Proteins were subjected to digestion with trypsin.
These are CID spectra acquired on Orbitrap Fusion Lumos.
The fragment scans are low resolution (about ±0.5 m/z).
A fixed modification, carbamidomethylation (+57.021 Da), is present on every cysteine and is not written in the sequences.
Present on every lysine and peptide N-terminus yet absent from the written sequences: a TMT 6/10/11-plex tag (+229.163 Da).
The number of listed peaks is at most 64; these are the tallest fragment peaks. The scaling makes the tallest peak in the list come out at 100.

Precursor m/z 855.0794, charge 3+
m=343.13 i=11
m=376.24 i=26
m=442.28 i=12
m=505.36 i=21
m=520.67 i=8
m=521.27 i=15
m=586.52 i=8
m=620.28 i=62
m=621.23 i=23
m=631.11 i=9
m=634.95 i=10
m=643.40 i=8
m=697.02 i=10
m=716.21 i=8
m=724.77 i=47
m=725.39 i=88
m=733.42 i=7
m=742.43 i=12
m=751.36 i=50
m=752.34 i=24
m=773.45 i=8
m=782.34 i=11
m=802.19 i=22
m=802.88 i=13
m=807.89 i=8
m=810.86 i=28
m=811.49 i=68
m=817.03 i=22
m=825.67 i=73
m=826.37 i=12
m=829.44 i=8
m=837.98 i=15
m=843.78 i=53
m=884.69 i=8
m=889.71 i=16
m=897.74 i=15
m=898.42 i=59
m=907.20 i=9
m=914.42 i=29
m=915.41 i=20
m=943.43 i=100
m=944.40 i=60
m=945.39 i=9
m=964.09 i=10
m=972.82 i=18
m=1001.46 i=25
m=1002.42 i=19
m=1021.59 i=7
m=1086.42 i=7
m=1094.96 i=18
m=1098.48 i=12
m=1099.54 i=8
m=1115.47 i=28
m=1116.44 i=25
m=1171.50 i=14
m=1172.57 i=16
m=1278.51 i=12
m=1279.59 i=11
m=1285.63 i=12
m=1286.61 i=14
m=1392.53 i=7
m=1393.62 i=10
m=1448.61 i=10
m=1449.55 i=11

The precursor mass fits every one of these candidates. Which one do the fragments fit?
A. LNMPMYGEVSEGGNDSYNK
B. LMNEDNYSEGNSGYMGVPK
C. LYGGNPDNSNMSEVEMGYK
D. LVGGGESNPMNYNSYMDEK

Option D. Matched b and y ions stand at 2 for A, 3 for B, 9 for C and 19 for D.

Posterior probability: 0.99
Assignments:
343.13 b1
376.24 y1
442.28 b2
505.36 y2
521.27 b9^2
586.52 b10^2
620.28 y3
621.23 y3 M+1
643.40 b11^2
697.02 y9^2
724.77 b12^2
733.42 y4-H2O
742.43 b6
751.36 y4
752.34 y4 M+1
782.34 b13^2
810.86 y11^2
825.67 b14^2
829.44 b7
907.20 b15^2
914.42 y5
915.41 y5 M+1
943.43 b8
944.40 b8 M+1
1001.46 y6
1002.42 y6 M+1
1094.96 b18^2
1098.48 y7-NH3
1099.54 y7-NH3 M+1
1115.47 y7
1171.50 b10
1278.51 y8
1279.59 y8 M+1
1285.63 b11
1392.53 y9
1448.61 b12
1449.55 b12 M+1